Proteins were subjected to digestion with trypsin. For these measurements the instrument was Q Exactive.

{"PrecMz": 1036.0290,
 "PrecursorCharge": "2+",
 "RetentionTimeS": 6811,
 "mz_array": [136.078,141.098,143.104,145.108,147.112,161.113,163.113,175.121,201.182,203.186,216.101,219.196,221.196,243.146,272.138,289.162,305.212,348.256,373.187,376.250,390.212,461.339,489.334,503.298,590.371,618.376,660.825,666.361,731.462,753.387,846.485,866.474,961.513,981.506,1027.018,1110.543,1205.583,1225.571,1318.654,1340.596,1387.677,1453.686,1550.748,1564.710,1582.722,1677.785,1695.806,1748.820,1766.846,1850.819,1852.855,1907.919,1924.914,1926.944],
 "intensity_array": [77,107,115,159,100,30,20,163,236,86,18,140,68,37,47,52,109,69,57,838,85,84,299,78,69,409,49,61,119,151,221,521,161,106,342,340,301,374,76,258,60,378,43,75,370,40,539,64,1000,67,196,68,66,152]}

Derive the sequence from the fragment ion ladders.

From precursor m/z 1036.0290 and charge 2+, the neutral mass comes to 2070.043 Da.

y fragments, read from the C-terminus, starting with one water and one proton (19.018):
y1 175.121: +156.103 = R
y2 289.162: +114.041 = N
y3 390.212: +101.050 = T
y4 503.298: +113.086 = L/I
y5 666.361: +163.063 = Y
y6 753.387: +87.026 = S
y7 866.474: +113.087 = L/I
y8 981.506: +115.032 = D
y9 1110.543: +129.037 = E
y10 1225.571: +115.028 = D
y11 1340.596: +115.025 = D
y12 1453.686: +113.090 = L/I
y13 1582.722: +129.036 = E
y14 1695.806: +113.084 = L/I
Whole peptide (MH+) minus the last y ion: 375.24 = A with the terminal +304.21

The b series goes from the N-terminus, and its starting value is a proton (1.007):
b1 376.250: +375.243 = A with the terminal +304.21
b2 489.334: +113.084 = L/I
b3 618.376: +129.042 = E
b4 731.462: +113.086 = L/I
b5 846.485: +115.023 = D
b6 961.513: +115.028 = D
b8 1205.583: +244.070 = possibly D + E, or M(+15.99) + P

The sequence assigned to this spectrum is [+304.2054]-ALELDDEDISYLTNR, and its computed mass is 2070.042 Da. The steps do not tell L from I, so the letters chosen there are not shown by the ladders.

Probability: 99%
Matched peaks:
136.078 Imm-Y
175.121 y(1)
272.138 y(2)-17
289.162 y(2)
305.212 intact tag
348.256 a(1)
373.187 y(3)-17
376.250 b(1)
390.212 y(3)
461.339 a(2)
489.334 b(2)
503.298 y(4)
618.376 b(3)
666.361 y(5)
731.462 b(4)
753.387 y(6)
846.485 b(5)
866.474 y(7)
961.513 b(6)
981.506 y(8)
1027.018 prec-18^2
1110.543 y(9)
1205.583 b(8)
1225.571 y(10)
1340.596 y(11)
1387.677 b(10)-18
1453.686 y(12)
1550.748 b(11)-18
1564.710 y(13)-18
1582.722 y(13)
1677.785 y(14)-18
1695.806 y(14)